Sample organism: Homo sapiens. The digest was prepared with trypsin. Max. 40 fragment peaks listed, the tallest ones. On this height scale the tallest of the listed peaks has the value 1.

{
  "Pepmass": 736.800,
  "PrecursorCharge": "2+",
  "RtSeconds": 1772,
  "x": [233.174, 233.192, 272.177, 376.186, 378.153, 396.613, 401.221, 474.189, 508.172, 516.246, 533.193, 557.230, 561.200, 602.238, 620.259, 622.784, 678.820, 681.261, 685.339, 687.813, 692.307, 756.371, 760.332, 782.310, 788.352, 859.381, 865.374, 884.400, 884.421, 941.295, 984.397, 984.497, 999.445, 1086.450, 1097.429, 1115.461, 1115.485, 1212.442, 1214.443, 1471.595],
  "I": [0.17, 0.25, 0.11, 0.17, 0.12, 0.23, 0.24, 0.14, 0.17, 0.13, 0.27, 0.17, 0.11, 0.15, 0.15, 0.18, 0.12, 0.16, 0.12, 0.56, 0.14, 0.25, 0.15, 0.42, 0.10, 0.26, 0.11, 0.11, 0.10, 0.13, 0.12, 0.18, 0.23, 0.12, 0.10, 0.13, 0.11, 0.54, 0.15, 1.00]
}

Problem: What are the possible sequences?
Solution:
1) LFDDEAS[+79.9663]VDEPR [confident]

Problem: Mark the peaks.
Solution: b(3) = 376.19, y(3) = 401.22, y(4) = 516.25, b(5)-H2O = 602.24, b(5) = 620.26, precursor-H3PO4++ = 687.81, y(6) = 782.31, b(8)-H3PO4 = 859.38, y(8)-H3PO4 = 884.42, y(9)-H3PO4 = 999.45, y(9) = 1097.43, y(10) = 1212.44

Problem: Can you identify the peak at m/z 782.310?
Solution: The signal at m/z 782.310 corresponds to y(6), namely the last 6 residues (SVDEPR), charge 1+.